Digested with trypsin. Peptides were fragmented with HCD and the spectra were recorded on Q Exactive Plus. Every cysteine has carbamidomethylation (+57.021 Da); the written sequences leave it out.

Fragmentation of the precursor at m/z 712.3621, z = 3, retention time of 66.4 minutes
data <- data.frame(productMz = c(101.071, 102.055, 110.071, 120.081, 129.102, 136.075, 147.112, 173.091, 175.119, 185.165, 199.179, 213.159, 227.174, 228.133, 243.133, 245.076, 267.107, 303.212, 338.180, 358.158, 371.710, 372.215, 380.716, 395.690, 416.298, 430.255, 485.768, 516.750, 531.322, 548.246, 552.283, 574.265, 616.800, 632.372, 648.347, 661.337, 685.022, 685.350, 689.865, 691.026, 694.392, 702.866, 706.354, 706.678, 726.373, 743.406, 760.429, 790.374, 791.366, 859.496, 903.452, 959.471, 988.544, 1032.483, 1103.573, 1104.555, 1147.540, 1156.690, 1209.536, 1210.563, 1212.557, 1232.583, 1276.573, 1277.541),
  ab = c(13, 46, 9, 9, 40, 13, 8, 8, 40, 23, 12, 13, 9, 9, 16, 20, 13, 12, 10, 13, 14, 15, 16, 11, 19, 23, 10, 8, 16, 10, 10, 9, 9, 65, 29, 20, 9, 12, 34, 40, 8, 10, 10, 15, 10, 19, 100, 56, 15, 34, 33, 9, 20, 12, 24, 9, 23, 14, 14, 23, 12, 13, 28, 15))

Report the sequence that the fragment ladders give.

The precursor m/z of 712.3621 at charge 3+ translates to a neutral mass of 2134.064 Da.

From the C-terminus, the y series, with water plus one proton (19.018) as its origin:
y1 175.119: +156.101 = R
y2 303.212: +128.093 = K
y3 416.298: +113.086 = L/I
y4 531.322: +115.024 = D
y5 632.372: +101.050 = T
y6 760.429: +128.057 = Q
y7 859.496: +99.067 = V
y8 988.544: +129.048 = E
y9 1103.573: +115.029 = D
Intact peptide (MH+) less the final y ion: 1031.50 = residues not identified by this step

Here is the b series, read from the N-terminus and starting from a proton (1.007):
b 548.246: +547.239 = residues not identified by this step
b 661.337: +113.091 = L/I
b 790.374: +129.037 = E
b 903.452: +113.078 = L/I
b 1032.483: +129.031 = E

Putting the steps together: (547.239 Da)LELEDEVQTDLKR. This is not a full sequence. L is written for L/I.

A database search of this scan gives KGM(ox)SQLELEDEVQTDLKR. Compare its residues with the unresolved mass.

KGM(ox)SQ accounts for the 547.239 gap (calc. 547.242).
Peptide mass: 2134.058 Da (calculated).

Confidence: 99%
Identified fragments:
ion	m/z
y6	760.429
y5	632.372
b7	790.374
imm. E	102.055
precursor-CH4SO 3+	691.026
y1	175.119
y7	859.496
b8	903.452
b11	1276.573
y9	1103.573
b10	1147.540
y7 2+	430.255
int ED	245.076
y8	988.544
b6	661.337
y3	416.298
y6-NH3	743.406
int LE	243.133
y6 2+	380.716
y4	531.322
precursor-NH3 3+	706.678
y6-H2O 2+	371.710
imm. Q	101.071
int LED	358.158
b9	1032.483
y2	303.212
b7 2+	395.690
y8-H2O 2+	485.768
precursor-H2O 3+	706.354
y9 2+	552.283
b5	548.246
b7-CH4SO	726.373
y10 2+	616.800
b10 2+	574.265
int VQ	228.133
b9 2+	516.750